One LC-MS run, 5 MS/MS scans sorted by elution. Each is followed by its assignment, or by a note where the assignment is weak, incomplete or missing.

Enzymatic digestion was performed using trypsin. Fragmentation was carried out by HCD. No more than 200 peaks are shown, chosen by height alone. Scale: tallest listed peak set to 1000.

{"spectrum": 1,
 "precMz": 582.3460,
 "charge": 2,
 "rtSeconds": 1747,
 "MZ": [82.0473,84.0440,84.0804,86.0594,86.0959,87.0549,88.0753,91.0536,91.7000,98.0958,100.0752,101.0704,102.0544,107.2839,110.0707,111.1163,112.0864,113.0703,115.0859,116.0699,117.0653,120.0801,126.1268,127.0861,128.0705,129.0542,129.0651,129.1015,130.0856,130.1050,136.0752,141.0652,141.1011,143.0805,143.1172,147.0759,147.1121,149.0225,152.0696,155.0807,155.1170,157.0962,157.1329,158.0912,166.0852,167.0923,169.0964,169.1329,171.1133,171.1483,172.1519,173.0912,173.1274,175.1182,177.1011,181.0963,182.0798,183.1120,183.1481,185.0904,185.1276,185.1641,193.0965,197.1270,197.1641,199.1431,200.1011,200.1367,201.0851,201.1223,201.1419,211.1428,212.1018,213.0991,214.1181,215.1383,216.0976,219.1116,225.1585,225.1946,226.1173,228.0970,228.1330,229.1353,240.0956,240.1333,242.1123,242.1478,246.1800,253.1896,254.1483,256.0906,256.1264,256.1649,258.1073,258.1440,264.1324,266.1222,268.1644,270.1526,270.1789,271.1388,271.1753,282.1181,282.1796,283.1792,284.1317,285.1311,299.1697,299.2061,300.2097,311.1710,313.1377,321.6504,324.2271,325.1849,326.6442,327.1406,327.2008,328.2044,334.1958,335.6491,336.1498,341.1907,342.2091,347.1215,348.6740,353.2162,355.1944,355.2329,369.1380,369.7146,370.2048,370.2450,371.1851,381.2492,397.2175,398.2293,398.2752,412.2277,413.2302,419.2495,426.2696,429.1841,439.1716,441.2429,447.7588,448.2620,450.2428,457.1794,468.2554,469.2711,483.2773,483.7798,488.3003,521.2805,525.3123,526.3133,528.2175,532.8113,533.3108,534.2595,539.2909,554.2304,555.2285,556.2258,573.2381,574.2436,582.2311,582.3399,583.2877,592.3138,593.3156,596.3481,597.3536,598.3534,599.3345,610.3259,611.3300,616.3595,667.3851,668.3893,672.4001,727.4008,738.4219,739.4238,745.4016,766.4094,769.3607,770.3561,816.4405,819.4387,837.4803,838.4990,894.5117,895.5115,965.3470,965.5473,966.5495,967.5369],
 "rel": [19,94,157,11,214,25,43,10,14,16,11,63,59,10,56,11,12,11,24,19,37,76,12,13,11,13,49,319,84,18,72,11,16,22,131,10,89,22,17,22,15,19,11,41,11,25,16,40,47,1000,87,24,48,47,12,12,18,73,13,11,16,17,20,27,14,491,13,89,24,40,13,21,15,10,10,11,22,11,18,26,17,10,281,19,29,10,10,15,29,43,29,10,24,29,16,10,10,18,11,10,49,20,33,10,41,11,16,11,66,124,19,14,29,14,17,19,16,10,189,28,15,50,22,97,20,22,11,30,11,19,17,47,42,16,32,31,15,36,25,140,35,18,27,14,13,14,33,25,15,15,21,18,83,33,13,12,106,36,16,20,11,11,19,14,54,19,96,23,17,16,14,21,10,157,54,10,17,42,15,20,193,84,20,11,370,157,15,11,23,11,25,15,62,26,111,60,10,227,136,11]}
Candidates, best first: {"VVAGVAAALAH[+57.0215]K": 0.90}
Neutral mass: 1162.677 Da
Residues whose order the peaks leave open: none
Explained peaks:
y1: 147.1121
y2: 341.1907
y3: 412.2277
y4: 525.3123
y5: 596.3481
y6: 667.3851
y6²⁺: 334.1958
y7: 738.4219
y7²⁺: 369.7146
y8²⁺: 419.2495
y9: 894.5117
y9²⁺: 447.7588
y10: 965.5473
y10²⁺: 483.2773
y11²⁺: 532.8113
b2: 199.1431
b3: 270.1789
b4: 327.2008
b5: 426.2696
y1-H2O: 129.1015
y1-NH3: 130.0856
a2: 171.1483
a4: 299.2061
a5: 398.2752
AG-CO internal: 101.0704
AA-CO internal: 115.0859
AG internal: 129.0651
AA internal: 143.0805
VA-CO internal: 143.1172
GV internal: 157.0962
AL-CO internal: 157.1329
VA internal: 171.1133
AL internal: 185.1276
AAA internal: 214.1181
VAG internal: 228.1330
VAA internal: 242.1478
AAL internal: 256.1649
AH[+57.0215] internal: 266.1222
AGVA internal: 299.1697
ALAH[+57.0215] internal: 450.2428
immonium K-NH3: 84.0804
immonium L/I: 86.0959
immonium H: 110.0707
y1-H2O 13C: 130.1050
a2 13C: 172.1519
VAG internal 13C: 229.1353
a4 13C: 300.2097
b4 13C: 328.2044
y3 13C: 413.2302
y9²⁺ 13C: 448.2620
y10²⁺ 13C: 483.7798
y4 13C: 526.3133
y11²⁺ 13C: 533.3108
y5 13C: 597.3536
y5 13C2: 598.3534
y6 13C: 668.3893
y7 13C: 739.4238
y9 13C: 895.5115
y10 13C: 966.5495

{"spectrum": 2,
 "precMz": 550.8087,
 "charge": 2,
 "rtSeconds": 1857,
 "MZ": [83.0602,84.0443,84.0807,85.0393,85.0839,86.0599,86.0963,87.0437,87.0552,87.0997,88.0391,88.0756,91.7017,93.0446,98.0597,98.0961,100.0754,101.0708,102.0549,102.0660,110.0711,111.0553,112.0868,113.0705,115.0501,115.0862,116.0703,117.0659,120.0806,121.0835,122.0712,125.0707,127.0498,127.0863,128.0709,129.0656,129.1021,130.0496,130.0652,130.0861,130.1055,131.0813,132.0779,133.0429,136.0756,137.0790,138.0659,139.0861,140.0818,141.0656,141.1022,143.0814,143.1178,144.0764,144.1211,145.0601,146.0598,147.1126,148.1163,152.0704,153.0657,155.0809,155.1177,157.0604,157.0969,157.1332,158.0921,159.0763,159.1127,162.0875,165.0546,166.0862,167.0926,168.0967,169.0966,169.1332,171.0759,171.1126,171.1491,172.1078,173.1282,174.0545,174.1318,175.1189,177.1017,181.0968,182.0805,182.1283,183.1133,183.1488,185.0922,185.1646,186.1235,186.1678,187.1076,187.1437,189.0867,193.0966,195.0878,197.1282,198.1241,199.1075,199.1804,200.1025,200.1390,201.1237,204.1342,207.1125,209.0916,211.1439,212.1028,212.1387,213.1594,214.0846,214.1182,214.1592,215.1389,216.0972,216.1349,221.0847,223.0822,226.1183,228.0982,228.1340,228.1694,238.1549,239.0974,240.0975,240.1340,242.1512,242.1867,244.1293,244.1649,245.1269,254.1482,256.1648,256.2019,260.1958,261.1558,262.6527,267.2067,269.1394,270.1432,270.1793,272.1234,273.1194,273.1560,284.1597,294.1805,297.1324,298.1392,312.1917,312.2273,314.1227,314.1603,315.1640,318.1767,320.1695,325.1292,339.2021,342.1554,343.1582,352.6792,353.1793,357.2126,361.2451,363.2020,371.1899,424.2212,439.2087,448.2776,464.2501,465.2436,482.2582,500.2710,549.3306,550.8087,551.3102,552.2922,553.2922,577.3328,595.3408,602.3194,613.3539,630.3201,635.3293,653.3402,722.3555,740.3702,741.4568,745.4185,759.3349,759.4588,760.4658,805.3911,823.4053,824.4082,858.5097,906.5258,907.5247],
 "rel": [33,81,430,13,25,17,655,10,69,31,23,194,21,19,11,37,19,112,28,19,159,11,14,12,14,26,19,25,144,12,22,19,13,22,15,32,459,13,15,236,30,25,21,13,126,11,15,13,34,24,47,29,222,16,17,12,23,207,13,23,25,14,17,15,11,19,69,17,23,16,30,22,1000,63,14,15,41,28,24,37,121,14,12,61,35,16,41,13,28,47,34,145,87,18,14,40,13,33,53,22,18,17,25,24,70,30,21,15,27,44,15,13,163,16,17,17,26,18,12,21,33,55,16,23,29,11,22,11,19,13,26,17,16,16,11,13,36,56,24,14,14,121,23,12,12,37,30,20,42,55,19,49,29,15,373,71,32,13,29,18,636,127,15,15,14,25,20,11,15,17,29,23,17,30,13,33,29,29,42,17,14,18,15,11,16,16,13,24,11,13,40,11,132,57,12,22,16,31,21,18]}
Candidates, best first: {"[+57.0215]-HFPLTSTLK": 0.75, "H[+57.0215]FPLTSTLK": 0.15}
Too few site-determining ions to place the modification firmly.
Neutral mass: 1099.603 Da
Explained peaks (best match):
y1: 147.1126
y2: 260.1958
y3: 361.2451
y4: 448.2776
y7: 759.4588
y8: 906.5258
b1: 195.0878
b2: 342.1554
b3: 439.2087
b5: 653.3402
b6: 740.3702
y1-H2O: 129.1021
y1-NH3: 130.0861
y2-H2O: 242.1867
y7-H2O: 741.4568
b5-H2O: 635.3293
b6-H2O: 722.3555
b7-H2O: 823.4053
a1: 167.0926
a2: 314.1603
p²⁺: 550.8087
TS-H2O internal: 171.0759
PL-CO internal: 183.1488
LT-CO internal: 187.1437
TS internal: 189.0867
LT-H2O internal: 197.1282
PL internal: 211.1439
LT internal: 215.1389
FP internal: 245.1269
PLT-H2O internal: 294.1805
PLT internal: 312.1917
PLTST internal: 500.2710
PLTSTL internal: 613.3539
immonium K-NH3: 84.0807
immonium L/I: 86.0963
immonium H: 110.0711
immonium F: 120.0806
immonium K-NH3 13C: 85.0839
immonium L/I 13C: 87.0997
immonium F 13C: 121.0835
y1 13C: 148.1163
a1 13C: 168.0967
a2 13C: 315.1640
b2 13C: 343.1582
p²⁺ 13C: 551.3102
y7 13C: 760.4658
b7-H2O 13C: 824.4082
y8 13C: 907.5247

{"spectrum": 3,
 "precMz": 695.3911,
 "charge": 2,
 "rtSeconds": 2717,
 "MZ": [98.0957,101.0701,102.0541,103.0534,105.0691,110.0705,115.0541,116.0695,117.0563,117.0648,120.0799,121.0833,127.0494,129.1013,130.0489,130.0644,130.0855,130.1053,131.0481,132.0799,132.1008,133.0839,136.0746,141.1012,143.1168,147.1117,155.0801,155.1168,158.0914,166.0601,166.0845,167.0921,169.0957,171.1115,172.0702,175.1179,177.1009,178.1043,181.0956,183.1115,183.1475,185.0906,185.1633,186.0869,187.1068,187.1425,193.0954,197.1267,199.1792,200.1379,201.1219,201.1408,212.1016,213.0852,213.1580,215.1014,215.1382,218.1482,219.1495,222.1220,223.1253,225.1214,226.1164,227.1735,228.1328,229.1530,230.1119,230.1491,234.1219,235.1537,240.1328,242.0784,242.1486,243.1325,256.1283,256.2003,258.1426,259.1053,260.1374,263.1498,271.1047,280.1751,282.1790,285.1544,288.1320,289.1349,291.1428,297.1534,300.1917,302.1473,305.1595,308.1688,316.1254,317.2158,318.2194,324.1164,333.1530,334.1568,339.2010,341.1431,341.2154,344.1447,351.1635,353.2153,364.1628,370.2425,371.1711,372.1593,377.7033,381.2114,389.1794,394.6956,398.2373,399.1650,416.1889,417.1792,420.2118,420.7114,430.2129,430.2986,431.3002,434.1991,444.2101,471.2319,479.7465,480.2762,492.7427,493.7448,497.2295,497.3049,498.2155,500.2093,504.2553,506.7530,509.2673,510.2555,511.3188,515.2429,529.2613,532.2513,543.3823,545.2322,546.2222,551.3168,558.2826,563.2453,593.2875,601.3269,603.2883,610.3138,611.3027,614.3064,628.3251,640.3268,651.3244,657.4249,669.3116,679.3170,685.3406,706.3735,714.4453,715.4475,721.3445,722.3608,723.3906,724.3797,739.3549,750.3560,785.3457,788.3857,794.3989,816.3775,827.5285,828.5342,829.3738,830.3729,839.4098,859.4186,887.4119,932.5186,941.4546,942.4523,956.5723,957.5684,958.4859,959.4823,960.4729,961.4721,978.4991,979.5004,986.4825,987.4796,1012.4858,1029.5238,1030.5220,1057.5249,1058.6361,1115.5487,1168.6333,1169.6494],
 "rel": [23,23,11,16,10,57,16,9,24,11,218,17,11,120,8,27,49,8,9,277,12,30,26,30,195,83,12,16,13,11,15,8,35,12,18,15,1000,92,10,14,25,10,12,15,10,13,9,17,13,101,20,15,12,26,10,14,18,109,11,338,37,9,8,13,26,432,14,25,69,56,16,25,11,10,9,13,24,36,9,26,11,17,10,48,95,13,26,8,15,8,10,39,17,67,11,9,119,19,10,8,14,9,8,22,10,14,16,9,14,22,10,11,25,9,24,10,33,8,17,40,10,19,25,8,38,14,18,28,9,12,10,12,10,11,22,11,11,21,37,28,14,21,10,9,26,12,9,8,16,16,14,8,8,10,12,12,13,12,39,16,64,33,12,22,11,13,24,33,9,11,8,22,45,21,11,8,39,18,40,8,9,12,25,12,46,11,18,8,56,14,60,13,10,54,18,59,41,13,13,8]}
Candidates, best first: {"[+57.0215]-FQTELGNLLVAK": 0.75, "other": 0.25}
Neutral mass: 1388.768 Da
Explained peaks:
y1: 147.1117
y2: 218.1482
y3: 317.2158
y4: 430.2986
y5: 543.3823
y6: 657.4249
y7: 714.4453
y8: 827.5285
y9: 956.5723
b2: 333.1530
b3: 434.1991
b4: 563.2453
b8: 960.4729
y1-H2O: 129.1013
y1-NH3: 130.0855
y2-H2O: 200.1379
y2-NH3: 201.1219
y3-NH3: 300.1917
b2-NH3: 316.1254
b3-H2O: 416.1889
b4-H2O: 545.2322
b7-H2O: 829.3738
b8-H2O: 942.4523
a1: 177.1009
a2: 305.1595
LGN internal: 285.1544
NLL internal: 341.2154
LGNL internal: 398.2373
immonium Q: 101.0701
immonium E: 102.0541
immonium F: 120.0799
immonium F 13C: 121.0833
a1 13C: 178.1043
y2-H2O 13C: 201.1408
y2 13C: 219.1495
y3 13C: 318.2194
b2 13C: 334.1568
y4 13C: 431.3002
y7 13C: 715.4475
y8 13C: 828.5342
b7-H2O 13C: 830.3729
y9 13C: 957.5684
b8 13C: 961.4721

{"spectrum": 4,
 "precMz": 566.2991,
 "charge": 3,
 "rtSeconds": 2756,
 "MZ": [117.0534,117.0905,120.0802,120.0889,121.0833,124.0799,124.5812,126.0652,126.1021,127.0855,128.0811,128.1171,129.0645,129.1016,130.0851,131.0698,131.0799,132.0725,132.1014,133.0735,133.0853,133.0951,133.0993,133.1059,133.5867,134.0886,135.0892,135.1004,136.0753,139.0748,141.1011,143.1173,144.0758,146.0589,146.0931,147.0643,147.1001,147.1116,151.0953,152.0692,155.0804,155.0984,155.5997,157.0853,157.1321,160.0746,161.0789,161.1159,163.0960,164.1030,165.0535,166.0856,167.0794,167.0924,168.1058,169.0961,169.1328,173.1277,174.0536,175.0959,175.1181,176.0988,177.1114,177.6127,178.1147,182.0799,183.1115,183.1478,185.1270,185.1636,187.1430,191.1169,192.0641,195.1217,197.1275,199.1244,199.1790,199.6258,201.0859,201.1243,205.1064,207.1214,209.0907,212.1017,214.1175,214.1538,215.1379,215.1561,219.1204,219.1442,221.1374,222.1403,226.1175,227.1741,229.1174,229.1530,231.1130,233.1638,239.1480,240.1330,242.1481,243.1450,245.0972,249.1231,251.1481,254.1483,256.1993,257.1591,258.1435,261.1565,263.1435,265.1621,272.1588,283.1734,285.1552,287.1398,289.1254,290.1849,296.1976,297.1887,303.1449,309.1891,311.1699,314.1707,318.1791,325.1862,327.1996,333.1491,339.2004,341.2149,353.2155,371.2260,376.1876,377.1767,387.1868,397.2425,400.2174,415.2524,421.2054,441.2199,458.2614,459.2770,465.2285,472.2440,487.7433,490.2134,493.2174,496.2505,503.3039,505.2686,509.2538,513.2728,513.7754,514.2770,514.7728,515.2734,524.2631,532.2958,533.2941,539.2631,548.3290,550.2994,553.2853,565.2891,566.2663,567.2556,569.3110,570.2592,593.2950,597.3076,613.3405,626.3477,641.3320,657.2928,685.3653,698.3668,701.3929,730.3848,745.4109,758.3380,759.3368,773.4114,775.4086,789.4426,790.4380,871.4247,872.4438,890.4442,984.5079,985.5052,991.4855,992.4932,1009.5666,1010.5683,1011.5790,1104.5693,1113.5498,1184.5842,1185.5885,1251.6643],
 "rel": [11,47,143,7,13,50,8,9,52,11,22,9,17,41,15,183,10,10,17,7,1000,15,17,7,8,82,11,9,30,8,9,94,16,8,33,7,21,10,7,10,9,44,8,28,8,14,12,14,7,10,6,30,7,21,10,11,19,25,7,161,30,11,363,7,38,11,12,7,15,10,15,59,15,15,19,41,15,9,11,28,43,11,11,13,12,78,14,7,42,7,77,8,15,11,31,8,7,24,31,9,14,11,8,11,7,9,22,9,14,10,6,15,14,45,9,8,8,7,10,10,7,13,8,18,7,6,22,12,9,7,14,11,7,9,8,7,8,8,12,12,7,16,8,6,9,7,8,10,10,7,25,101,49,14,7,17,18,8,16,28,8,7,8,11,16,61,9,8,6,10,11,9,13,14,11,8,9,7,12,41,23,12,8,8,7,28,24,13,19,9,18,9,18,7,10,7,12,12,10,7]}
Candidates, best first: {"[+57.0215]-ALSAIAELLTSEHER": 0.35, "other": 0.65}
Neutral mass: 1695.875 Da
Explained peaks:
y1: 175.1181
y3: 441.2199
y4: 570.2592
y5: 657.2928
y6: 758.3380
y7: 871.4247
y8: 984.5079
y9: 1113.5498
y10: 1184.5842
b1: 129.0645
b2: 242.1481
b4: 400.2174
b3-H2O: 311.1699
a2: 214.1538
a2 13C: 215.1561
y6 13C: 759.3368
y8 13C: 985.5052
y10 13C: 1185.5885

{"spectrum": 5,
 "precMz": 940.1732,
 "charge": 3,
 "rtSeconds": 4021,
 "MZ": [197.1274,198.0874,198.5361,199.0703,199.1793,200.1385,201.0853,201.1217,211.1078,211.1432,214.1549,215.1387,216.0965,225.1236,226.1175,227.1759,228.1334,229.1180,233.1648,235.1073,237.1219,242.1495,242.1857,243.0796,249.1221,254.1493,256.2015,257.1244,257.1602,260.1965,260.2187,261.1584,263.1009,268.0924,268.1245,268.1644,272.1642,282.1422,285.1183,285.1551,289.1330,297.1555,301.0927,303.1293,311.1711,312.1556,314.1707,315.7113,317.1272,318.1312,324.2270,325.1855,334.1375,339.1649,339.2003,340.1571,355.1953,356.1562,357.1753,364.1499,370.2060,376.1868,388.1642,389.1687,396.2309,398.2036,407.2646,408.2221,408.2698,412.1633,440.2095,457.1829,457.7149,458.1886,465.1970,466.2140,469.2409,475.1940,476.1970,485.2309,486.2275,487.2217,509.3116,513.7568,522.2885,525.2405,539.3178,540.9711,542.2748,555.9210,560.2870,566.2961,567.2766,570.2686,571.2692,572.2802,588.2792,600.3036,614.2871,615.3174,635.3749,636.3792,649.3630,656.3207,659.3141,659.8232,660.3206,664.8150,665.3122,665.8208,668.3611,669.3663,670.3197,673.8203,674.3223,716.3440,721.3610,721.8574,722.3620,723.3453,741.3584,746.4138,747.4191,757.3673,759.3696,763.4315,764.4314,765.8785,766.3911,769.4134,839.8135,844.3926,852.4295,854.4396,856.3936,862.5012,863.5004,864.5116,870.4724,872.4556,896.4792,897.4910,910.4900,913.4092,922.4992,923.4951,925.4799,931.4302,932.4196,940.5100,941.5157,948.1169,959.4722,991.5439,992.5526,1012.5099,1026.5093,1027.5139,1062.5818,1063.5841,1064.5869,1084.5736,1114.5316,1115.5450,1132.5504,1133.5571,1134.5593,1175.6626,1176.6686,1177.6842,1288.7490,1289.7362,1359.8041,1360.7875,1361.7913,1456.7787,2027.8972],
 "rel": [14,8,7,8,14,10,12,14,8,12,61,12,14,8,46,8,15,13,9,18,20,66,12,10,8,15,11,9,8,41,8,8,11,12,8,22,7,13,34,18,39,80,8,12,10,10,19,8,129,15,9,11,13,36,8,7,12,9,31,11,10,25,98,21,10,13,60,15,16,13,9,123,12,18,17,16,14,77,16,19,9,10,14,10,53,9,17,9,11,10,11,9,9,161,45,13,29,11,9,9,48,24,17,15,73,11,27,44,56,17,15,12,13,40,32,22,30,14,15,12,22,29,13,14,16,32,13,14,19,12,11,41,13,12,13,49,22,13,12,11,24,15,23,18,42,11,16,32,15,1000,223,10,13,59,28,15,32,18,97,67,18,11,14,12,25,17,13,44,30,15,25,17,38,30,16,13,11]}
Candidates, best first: {"[+57.0215]-VC[+57.0215]ASIAGQSISNTIALLAEVQLDFLK": 0.90}
Neutral mass: 2817.498 Da
Residues whose order the peaks leave open: V1-C2, I10-A15, L25-K26
Explained peaks:
y2: 260.1965
y3: 407.2646
y4: 522.2885
y5: 635.3749
y6: 763.4315
y7: 862.5012
y8: 991.5439
y9: 1062.5818
y10: 1175.6626
y11: 1288.7490
b2: 317.1272
b3: 388.1642
b4: 475.1940
b5: 588.2792
b6: 659.3141
b7: 716.3440
b8: 844.3926
b9: 931.4302
y2-H2O: 242.1857
y6-NH3: 746.4138
b4-H2O: 457.1829
b5-H2O: 570.2686
b9-H2O: 913.4092
b10-H2O: 1026.5093
a2: 289.1330
a5: 560.2870
TI-H2O internal: 197.1274
QS-H2O internal: 198.0874
LL-CO internal: 199.1793
VQ-CO internal: 200.1385
AE internal: 201.0853
SI internal: 201.1217
EV-H2O internal: 211.1078
QL-CO internal: 214.1549
TI internal: 215.1387
QS internal: 216.0965
LL internal: 227.1759
VQ internal: 228.1334
EV internal: 229.1180
FL-CO internal: 233.1648
DF-CO internal: 235.1073
QL internal: 242.1495
AGQ internal: 257.1244
FL internal: 261.1584
DF internal: 263.1009
SNT-H2O internal: 285.1183
SNT internal: 303.1293
LAE internal: 314.1707
EVQ-H2O internal: 339.1649
EVQ internal: 357.1753
IAGQ internal: 370.2060
LDF internal: 376.1868
b2 13C: 318.1312
b3 13C: 389.1687
y3 13C: 408.2698
b4-H2O 13C: 458.1886
b4 13C: 476.1970
b5-H2O 13C: 571.2692
y5 13C: 636.3792
b6 13C: 660.3206
y6-NH3 13C: 747.4191
y6 13C: 764.4314
y7 13C: 863.5004
y7 13C2: 864.5116
y8 13C: 992.5526
b10-H2O 13C: 1027.5139
y9 13C: 1063.5841
y9 13C2: 1064.5869
y10 13C: 1176.6686